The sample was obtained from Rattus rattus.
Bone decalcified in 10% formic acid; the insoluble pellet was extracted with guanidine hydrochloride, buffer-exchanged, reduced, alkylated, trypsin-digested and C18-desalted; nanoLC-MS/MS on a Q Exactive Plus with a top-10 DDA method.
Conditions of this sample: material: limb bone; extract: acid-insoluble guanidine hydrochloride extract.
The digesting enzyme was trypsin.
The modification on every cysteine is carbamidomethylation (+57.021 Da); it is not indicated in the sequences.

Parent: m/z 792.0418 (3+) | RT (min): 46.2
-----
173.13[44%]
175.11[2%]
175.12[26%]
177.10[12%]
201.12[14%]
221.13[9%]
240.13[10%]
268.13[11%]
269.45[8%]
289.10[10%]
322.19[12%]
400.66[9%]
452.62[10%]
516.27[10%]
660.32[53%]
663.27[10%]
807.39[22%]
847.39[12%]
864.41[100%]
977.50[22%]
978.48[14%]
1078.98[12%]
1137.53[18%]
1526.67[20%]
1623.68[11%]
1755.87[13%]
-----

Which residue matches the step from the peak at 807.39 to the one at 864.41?
The residue mass of glycine (G) is 57.02, which matches the gap of 57.02.

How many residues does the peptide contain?
21 amino acid residues.

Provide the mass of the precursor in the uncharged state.
Computed: 2373.104 Da. Method: (m/z − 1.00728) × 3.

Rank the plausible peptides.
LSDSGFKLTCQCLGFGSGHFR (99%)

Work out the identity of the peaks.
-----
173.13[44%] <a2>
175.11[2%] <?>
175.12[26%] <y1>
177.10[12%] <?>
201.12[14%] <b2>
221.13[9%] <?>
240.13[10%] <?>
268.13[11%] <?>
269.45[8%] <?>
289.10[10%] <int. CQ>
322.19[12%] <y2>
400.66[9%] <?>
452.62[10%] <?>
516.27[10%] <y4>
660.32[53%] <y6>
663.27[10%] <?>
807.39[22%] <y7>
847.39[12%] <y8-NH3>
864.41[100%] <y8>
977.50[22%] <y9>
978.48[14%] <?>
1078.98[12%] <y19-NH3 2+>
1137.53[18%] <y10>
1526.67[20%] <y13>
1623.68[11%] <?>
1755.87[13%] <?>
-----

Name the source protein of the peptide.
Fibronectin (Fn1, P04937, Rattus norvegicus), residues 2314 to 2334.